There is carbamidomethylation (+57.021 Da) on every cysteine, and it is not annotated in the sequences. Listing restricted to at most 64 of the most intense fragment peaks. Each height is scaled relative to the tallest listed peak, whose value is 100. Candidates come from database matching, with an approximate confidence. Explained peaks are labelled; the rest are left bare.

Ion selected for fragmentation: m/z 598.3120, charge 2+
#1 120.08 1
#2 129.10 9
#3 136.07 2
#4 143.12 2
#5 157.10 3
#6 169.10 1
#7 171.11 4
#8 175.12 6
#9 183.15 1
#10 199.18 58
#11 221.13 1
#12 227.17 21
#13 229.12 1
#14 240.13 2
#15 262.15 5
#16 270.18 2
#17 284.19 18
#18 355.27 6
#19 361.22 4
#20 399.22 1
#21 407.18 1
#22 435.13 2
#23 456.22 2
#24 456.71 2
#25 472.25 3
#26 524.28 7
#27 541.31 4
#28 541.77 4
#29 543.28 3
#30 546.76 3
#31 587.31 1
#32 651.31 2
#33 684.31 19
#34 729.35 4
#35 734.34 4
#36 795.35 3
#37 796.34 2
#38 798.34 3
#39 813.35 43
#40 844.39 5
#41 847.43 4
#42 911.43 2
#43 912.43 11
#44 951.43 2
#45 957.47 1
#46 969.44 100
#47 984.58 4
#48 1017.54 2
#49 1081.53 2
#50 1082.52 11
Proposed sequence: unknown
Measured neutral mass: 1194.609 Da

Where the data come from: For digestion, trypsin was used. Instrument: Orbitrap Exploris 480; fragmentation: HCD.